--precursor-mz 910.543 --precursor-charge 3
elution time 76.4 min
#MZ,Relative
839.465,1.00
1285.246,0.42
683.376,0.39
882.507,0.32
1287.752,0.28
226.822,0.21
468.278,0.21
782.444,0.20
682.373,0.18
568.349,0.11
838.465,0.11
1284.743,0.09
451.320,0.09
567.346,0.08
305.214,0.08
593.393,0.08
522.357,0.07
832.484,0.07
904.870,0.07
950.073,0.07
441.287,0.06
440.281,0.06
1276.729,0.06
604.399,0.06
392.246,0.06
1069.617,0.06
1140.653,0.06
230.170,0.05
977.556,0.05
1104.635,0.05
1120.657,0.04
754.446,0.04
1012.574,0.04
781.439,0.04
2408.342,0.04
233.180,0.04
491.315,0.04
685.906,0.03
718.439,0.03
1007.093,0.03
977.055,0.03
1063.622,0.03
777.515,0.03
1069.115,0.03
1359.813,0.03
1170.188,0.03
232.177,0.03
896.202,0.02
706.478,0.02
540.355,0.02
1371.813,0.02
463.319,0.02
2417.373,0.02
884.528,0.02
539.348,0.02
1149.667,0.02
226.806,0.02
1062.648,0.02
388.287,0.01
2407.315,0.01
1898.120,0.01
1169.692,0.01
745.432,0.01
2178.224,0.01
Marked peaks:
m/z 305.21: intact tag
m/z 392.25: b1
m/z 451.32: y1
m/z 463.32: a2
m/z 491.32: b2
m/z 522.36: y2
m/z 593.39: y3
m/z 604.40: b3
m/z 685.91: b10 2+
m/z 706.48: y4
m/z 718.44: b4
m/z 777.52: y5
m/z 832.48: b5
m/z 904.87: p-NH3 3+
m/z 977.06: b16 2+
m/z 977.56: b16 2+ isotope
m/z 1012.57: b17 2+
m/z 1062.65: y8
m/z 1063.62: y18 2+
m/z 1069.12: b18 2+
m/z 1069.62: b18 2+ isotope
m/z 1104.64: b19 2+
m/z 1169.69: y20 2+
m/z 1170.19: y20 2+ isotope
m/z 1359.81: y11
Best candidate: [TMTpro]-SVLNNPSVVRPVTVGEALAAK[TMTpro] (prob. 99%)
PTMs: a TMTpro tag on the N-terminus and a TMTpro tag on K21; Elemental formula: C109[13C]14H211N29[15N]4O35; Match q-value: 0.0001; Source protein: protein-secreting ATPase (Bd1596, Q6MMN0); Residues: 23-43; Organism: Bdellovibrio bacteriovorus; Measured neutral mass: 2728.607 Da; Stretches of unproven order: P6-R10, P11-T13, V14-E16

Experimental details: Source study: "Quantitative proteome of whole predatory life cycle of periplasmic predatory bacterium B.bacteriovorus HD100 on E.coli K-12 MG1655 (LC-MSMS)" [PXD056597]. Sample species: Bdellovibrio bacteriovorus HD100. Recorded for this sample: strain: HD100 and K-12 MG1655; material: cell pellet; genotype: wild type; medium: Ca/HEPES buffer. Digestion of the proteins employed trypsin. What were the spectra measured on? Orbitrap Fusion Lumos.